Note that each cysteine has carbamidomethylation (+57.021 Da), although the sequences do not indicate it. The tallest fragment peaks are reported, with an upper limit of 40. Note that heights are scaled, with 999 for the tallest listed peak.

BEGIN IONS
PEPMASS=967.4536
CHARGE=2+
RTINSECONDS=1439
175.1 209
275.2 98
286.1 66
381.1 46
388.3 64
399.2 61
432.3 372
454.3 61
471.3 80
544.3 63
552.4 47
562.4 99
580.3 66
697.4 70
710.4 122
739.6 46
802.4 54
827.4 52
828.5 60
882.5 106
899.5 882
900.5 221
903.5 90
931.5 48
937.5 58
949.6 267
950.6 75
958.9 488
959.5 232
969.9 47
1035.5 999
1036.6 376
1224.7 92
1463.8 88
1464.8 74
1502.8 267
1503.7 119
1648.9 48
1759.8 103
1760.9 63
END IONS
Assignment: REGKPESDPVEYDQER (confidence 90%)
Formula: C80H124N24O32
Precursor error: +5.8 ppm
Backbone bonds with an ion: 7 of 15
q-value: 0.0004
Source protein: NADH dehydrogenase [ubiquinone] 1 alpha subcomplex assembly factor 3 (Tb11.01.1500, Q383V4)
Position in protein: 573-588
Taxon: Trypanosoma brucei
Stretches of unproven order: R1-E2, G3-K4, P5-E6, S7-D8, P9-E11, Y12-D13, Q14-E15
Explained peaks: 175.1 [y1]; 432.3 [y3]; 454.3 [b4-NH3]; 471.3 [b4]; 697.4 [b6]; 710.4 [y5]; 882.5 [b8-NH3]; 899.5 [b8]; 900.5 [b8 M+1]; 958.9 [prec-H2O(2+)]; 1035.5 [y8]; 1036.6 [y8 M+1]; 1224.7 [b11]; 1463.8 [y12]; 1464.8 [y12 M+1]; 1502.8 [b13]; 1503.7 [b13 M+1]; 1648.9 [y14]; 1759.8 [b15]

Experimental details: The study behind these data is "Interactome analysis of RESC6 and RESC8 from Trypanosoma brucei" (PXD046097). Taxonomy: Trypanosoma brucei. Sample conditions: strain: procyclic form 29-13; material: mitochondrial extract; extract: streptavidin pulldown of biotinylated proteins; genotype: RESC8-TurboID, RESC14 RNAi. The protein sample was treated with trypsin for digestion. The peptide ions were fragmented by HCD; the mass spectrometer was Orbitrap Fusion Lumos. Expect fragment mass errors of up to 0.5 m/z.